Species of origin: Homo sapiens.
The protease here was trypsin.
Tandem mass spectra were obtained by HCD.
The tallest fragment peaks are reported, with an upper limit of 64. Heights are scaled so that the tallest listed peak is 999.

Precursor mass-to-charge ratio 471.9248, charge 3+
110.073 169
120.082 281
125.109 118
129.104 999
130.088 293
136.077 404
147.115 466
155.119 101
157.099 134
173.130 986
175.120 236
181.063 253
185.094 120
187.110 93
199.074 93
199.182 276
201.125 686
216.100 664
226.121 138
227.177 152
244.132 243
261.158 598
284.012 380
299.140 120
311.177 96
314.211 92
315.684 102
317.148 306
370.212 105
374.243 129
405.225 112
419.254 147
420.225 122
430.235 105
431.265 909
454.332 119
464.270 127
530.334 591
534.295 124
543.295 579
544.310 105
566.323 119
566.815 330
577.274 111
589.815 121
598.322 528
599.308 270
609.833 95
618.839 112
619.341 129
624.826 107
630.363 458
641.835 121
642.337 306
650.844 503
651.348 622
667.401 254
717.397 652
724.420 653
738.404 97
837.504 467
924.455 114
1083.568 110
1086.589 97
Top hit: LSQTM(+15.99)LGHVGLNK
Conf.: very strong, 99%
Elemental formula: C60H104N18O19S
Mass error: +5.6 ppm
Share of listed intensity explained: 65%
Bond coverage: 12 of 12
Precursor neutral mass: 1412.753 Da
Stretches of unproven order: none
Peaks accounted for:
110.073 169 immonium H
120.082 281 n/a
125.109 118 n/a
129.104 999 y1-18
130.088 293 y1-17
136.077 404 n/a
147.115 466 y1
155.119 101 n/a
157.099 134 int VG
173.130 986 a2
175.120 236 n/a
181.063 253 n/a
185.094 120 n/a
187.110 93 n/a
199.074 93 n/a
199.182 276 n/a
201.125 686 b2
216.100 664 int SQ
226.121 138 n/a
227.177 152 n/a
244.132 243 y2-17
261.158 598 y2
284.012 380 n/a
299.140 120 int SQT-18
311.177 96 b3-18
314.211 92 n/a
315.684 102 n/a
317.148 306 int SQT
370.212 105 n/a
374.243 129 y3
405.225 112 n/a
419.254 147 y8^2+
420.225 122 n/a
430.235 105 b4
431.265 909 y4
454.332 119 n/a
464.270 127 n/a
530.334 591 y5
534.295 124 y10-18^2+
543.295 579 y10^2+
544.310 105 n/a
566.323 119 n/a
566.815 330 n/a
577.274 111 b5
589.815 121 n/a
598.322 528 y11-18^2+
599.308 270 n/a
609.833 95 n/a
618.839 112 n/a
619.341 129 n/a
624.826 107 n/a
630.363 458 n/a
641.835 121 y12-18^2+
642.337 306 y12-17^2+
650.844 503 y12^2+
651.348 622 y12^2+ iso1
667.401 254 y6
717.397 652 n/a
724.420 653 y7
738.404 97 n/a
837.504 467 y8
924.455 114 n/a
1083.568 110 n/a
1086.589 97 n/a